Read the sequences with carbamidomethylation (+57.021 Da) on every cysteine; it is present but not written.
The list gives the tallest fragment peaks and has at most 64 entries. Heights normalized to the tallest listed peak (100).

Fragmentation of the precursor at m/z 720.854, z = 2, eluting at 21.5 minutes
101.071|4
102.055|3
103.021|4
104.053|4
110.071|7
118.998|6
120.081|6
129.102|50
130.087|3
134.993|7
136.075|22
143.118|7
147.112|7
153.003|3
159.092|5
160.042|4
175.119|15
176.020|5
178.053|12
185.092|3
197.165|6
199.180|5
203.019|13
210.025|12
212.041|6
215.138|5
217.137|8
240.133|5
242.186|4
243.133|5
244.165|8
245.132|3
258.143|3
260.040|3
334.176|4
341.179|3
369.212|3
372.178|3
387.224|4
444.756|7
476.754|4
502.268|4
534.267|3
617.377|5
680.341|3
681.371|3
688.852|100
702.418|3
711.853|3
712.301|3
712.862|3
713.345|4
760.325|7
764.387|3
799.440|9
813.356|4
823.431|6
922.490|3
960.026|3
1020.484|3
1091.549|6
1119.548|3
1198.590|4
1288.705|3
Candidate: MLEDRDLFVM(ox)R
Match probability: 90%
Close rivals: none
Share of listed intensity explained: 39%
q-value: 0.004
From protein: Eukaryotic translation initiation factor 3 subunit A (Eif3a, P23116)
Precursor neutral mass: 1439.693 Da
Residues the ladder does not order: M1-L2, R5-D6, L7-F8
Assignments:
101.071|4 none
102.055|3 imm E
103.021|4 none
104.053|4 imm M
110.071|7 none
118.998|6 none
120.081|6 imm F
129.102|50 none
130.087|3 none
134.993|7 none
136.075|22 none
143.118|7 none
147.112|7 none
153.003|3 none
159.092|5 none
160.042|4 none
175.119|15 y1+
176.020|5 none
178.053|12 none
185.092|3 none
197.165|6 none
199.180|5 none
203.019|13 none
210.025|12 none
212.041|6 none
215.138|5 none
217.137|8 a2+
240.133|5 none
242.186|4 none
243.133|5 none
244.165|8 none
245.132|3 b2+
258.143|3 none
260.040|3 none
334.176|4 none
341.179|3 none
369.212|3 none
372.178|3 none
387.224|4 none
444.756|7 y7-CH4SO++
476.754|4 y7++
502.268|4 y8-CH4SO++
534.267|3 y8++
617.377|5 y5-CH4SO+
680.341|3 none
681.371|3 y5+
688.852|100 precursor-CH4SO++
702.418|3 none
711.853|3 precursor-H2O++
712.301|3 none
712.862|3 none
713.345|4 none
760.325|7 b6+
764.387|3 none
799.440|9 none
813.356|4 none
823.431|6 none
922.490|3 none
960.026|3 none
1020.484|3 b8+
1091.549|6 a9+
1119.548|3 b9+
1198.590|4 none
1288.705|3 none

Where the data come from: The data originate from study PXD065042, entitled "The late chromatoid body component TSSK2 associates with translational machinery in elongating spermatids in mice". The specimen is from Mus musculus. Experimental condition: strain: C57BL/6; material: testis lysate; treatment: anti-TSSK2 immunoprecipitation; extract: co-immunoprecipitation on Protein G beads. The digestion used trypsin. Instrument: Q Exactive HF, HCD.